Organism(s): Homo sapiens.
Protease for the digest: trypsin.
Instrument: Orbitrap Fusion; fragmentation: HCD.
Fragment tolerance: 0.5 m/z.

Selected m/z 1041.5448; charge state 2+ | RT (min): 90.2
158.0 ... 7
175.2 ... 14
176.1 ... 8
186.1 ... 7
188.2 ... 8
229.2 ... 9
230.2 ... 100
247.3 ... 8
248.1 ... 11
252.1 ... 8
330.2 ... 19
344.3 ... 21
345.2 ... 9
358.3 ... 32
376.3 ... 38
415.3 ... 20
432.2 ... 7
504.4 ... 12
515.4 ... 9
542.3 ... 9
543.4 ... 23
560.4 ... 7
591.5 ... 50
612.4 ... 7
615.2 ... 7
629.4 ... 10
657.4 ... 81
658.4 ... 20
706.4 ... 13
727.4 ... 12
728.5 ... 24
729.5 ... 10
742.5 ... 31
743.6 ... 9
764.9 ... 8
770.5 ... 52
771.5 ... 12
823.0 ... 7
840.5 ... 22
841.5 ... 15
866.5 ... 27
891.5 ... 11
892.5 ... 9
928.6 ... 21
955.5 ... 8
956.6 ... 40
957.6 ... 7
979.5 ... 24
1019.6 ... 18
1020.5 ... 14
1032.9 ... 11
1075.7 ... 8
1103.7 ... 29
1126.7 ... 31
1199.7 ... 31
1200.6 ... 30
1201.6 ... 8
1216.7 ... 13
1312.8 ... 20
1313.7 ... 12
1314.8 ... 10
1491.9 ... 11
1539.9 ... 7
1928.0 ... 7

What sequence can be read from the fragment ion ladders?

The neutral mass of the precursor (m/z 1041.5448, 2+) is 2081.075 Da.

From a start of water plus a proton (19.018), the y ions read from the C-terminal end:
y1 376.3: +357.3 = K(+229.16)
y2 504.4: +128.1 = Q
y3 591.5: +87.1 = S
y4 706.4: +114.9 = D
y5 866.5: +160.1 = C(+57.02)
y6 979.5: +113.0 = L/I
y7 1126.7: +147.2 = F
y8 1312.8: +186.1 = W
y10 1539.9: +227.1 = a gap that could be A + R, or L/I + N, or Q + V
Interval from the last y ion to the full peptide (MH+): 542.2 = a gap, not read here

b series read N-terminus first; origin at a proton (1.007):
b1 358.3: +357.3 = Q with the terminal +229.16
b2 415.3: +57.0 = G
b3 543.4: +128.1 = Q
b4 657.4: +114.0 = N
b5 770.5: +113.1 = L/I
b6 956.6: +186.1 = W
b7 1103.7: +147.1 = F
b8 1216.7: +113.0 = L/I
b10 1491.9: +275.2 = a gap that could be C(+57.02) + D, or F + Q, or M(+15.99) + Q
(MH+ - H2O) less the final b ion: 572.2 = a gap, not read here

Match = [+229.1629]-QGQNLWFLC[+57.0215]DSQK[+229.1629], mass (calc.) = 2081.077 Da. The steps do not tell L from I, so the letters chosen there are not shown by the ladders.

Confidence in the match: 0.99
Fragment assignments: 657.4 [b4], 770.5 [b5], 591.5 [y3], 956.6 [b6], 376.3 [y1], 358.3 [b1], 1199.7 [b8-17], 1126.7 [y7], 742.5 [a5], 1103.7 [b7], 866.5 [y5], 979.5 [y6], 543.4 [b3], 928.6 [a6], 1312.8 [y8], 658.4 [b4 13C], 415.3 [b2], 330.2 [a1], 706.4 [y4], 1216.7 [b8], 504.4 [y2], 1313.7 [y8 13C], 771.5 [b5 13C], 1032.9 [precursor-18^2], 1491.9 [b10], 629.4 [a4], 515.4 [a3], 1075.7 [a7], 957.6 [b6 13C], 1539.9 [y10]